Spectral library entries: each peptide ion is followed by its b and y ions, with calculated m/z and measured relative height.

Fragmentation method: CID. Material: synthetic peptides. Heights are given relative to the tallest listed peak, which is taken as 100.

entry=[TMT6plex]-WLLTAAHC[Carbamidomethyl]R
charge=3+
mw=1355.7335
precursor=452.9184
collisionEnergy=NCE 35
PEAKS
175.119;5.00 = y1
236.608;41.99 = y3++
272.126;34.01 = y4++
307.645;35.01 = y5++
335.150;37.99 = y2
358.169;52.98 = y6++
414.711;8.00 = y7++
416.250;6.00 = b1
471.253;2.00 = y8++
472.209;100.00 = y3
511.803;12.00 = b7++
529.334;89.99 = b2
543.246;91.02 = y4
591.818;9.00 = b8++
614.283;74.02 = y5
642.418;74.02 = b3
715.330;47.00 = y6
743.465;30.00 = b4
814.502;22.00 = b5
828.414;2.00 = y7
885.540;15.00 = b6

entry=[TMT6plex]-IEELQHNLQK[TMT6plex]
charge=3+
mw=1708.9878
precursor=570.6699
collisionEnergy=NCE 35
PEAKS
252.671;4.00 = y2++
309.213;1.00 = y3++
343.254;4.00 = b1
366.234;3.00 = y4++
376.276;31.01 = y1
434.764;29.00 = y5++
472.297;11.00 = b2
490.274;47.00 = b6++
498.793;3.00 = y6++
504.334;52.00 = y2
547.296;100.00 = b7++
555.335;48.00 = y7++
601.339;15.00 = b3
603.838;37.01 = b8++
617.418;37.99 = y3
619.856;5.00 = y8++
667.867;27.00 = b9++
684.378;5.00 = y9++
714.424;12.00 = b4
731.461;37.99 = y4
842.482;32.01 = b5
868.520;5.00 = y5
979.541;4.00 = b6
1334.727;1.00 = b9

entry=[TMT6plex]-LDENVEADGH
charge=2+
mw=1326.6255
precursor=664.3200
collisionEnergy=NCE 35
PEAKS
213.098;26.00 = y2
264.606;3.00 = y5++
328.125;18.99 = y3
343.254;4.00 = b1
399.162;25.00 = y4
458.281;37.99 = b2
493.197;3.00 = y9++
528.205;17.00 = y5
587.324;21.00 = b3
627.273;16.00 = y6
701.367;30.00 = b4
741.316;7.00 = y7
800.435;41.99 = b5
870.359;14.00 = y8
929.478;75.98 = b6
985.386;5.00 = y9
1000.515;45.00 = b7
1115.542;91.02 = b8
1172.563;100.00 = b9